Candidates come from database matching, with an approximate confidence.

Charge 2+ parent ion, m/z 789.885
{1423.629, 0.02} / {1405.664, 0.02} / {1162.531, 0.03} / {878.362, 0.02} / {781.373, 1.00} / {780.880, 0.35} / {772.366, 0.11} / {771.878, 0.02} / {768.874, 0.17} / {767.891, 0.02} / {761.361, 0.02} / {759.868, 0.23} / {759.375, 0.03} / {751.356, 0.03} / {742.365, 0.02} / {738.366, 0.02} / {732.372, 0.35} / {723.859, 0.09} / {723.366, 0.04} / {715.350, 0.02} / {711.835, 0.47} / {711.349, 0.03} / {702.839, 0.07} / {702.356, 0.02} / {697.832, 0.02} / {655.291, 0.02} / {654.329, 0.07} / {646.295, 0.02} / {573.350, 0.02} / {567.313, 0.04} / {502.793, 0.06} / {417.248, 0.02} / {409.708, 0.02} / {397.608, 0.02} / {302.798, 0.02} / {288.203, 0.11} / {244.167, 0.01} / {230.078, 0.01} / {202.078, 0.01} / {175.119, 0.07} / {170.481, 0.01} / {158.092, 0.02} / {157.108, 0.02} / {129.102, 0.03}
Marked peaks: y(1) +R (175.12), y(2) +L (288.20), y(3) +E (417.25), y(4) +R (573.35), y(7)++ +FRQ (502.79), y(8)++ +E (567.31), y(11)++ +NSE (732.37), b(2) +DN (230.08), b(7) (878.36), b(9) +QR (1162.53), b(10)++ +E (646.30), b(11)++ +L (702.84), y(1)-H2O (157.11), y(1)-NH3 (158.09), y(11)-H2O++ (723.37), y(11)-NH3++ (723.86), a(2) (202.08), precursor-H2O++ (780.88), precursor-NH3++ (781.37)
Best hit: DNSEEFRQRELR
Reliability: almost certain
Other contenders: none
Chemical formula: C64H103N23O24
Observed mass: 1577.755 Da

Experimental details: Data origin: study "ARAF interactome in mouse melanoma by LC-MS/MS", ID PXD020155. Sampled organism(s): Mus musculus. Sample details: strain: NRAS-mutated mouse melanoma cells; material: cultured melanoma cells; medium: HAM F-12 with 10% fetal bovine serum; extract: anti-ARAF immunoprecipitation, on-bead tryptic digest. The protease here was trypsin. Precursors were fragmented using HCD; instrument: Q Exactive HF-X.